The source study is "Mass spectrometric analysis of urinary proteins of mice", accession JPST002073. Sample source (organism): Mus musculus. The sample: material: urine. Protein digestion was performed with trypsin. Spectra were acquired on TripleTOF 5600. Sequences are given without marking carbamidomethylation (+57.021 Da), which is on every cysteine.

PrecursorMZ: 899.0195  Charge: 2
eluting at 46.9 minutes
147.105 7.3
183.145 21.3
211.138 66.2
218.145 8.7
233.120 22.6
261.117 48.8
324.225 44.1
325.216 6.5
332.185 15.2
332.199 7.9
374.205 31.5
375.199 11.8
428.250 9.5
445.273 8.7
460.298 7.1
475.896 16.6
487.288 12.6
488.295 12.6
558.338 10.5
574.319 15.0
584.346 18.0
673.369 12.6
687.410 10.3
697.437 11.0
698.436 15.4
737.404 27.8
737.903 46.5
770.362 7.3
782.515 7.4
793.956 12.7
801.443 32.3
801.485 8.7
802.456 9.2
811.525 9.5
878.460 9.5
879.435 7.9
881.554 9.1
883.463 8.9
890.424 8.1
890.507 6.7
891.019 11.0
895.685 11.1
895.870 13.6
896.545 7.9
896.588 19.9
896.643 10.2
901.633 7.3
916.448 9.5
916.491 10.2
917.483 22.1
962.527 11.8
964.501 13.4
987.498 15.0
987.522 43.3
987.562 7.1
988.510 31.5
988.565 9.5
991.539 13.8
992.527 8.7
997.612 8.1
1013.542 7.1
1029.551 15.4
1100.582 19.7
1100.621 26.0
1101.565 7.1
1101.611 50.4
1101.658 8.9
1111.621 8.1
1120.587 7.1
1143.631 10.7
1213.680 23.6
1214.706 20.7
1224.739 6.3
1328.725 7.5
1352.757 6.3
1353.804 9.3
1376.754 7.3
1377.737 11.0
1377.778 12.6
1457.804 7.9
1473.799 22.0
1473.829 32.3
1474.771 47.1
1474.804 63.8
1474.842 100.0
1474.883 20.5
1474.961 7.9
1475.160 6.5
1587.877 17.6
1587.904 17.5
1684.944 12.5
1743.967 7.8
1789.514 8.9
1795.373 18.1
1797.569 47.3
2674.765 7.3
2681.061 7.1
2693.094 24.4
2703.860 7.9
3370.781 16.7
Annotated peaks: 332.20 (y3); 445.27 (y4); 574.32 (y5); 687.41 (y6); 801.44 (y7); 916.49 (y8); 987.52 (y9); 1100.58 (y10); 1213.68 (y11); 1376.75 (y12); 1473.80 (y13); 737.40 (y13(2+)); 793.96 (y14(2+)); 324.23 (b3); 584.35 (b5); 697.44 (b6); 881.55 (b8); 1352.76 (b12); 428.25 (y4-NH3); 890.51 (p-NH3(2+)); 737.90 (y13(2+) isotope)
Possible identities:
- LPIPYILADNLELNAK | 99%
PTMs: none | Calculated monoisotopic mass: 1796.0084 Da | Mass error: +8.9 ppm | Backbone bonds with an ion: 12 of 15 | Source protein: Meprin A subunit alpha (Mep1a, P28825) | Protein positions: 76-91 | Protein's organism: Mus musculus | Observed mass: 1796.024 Da | Order taken from the database: L1-P2, N14-K16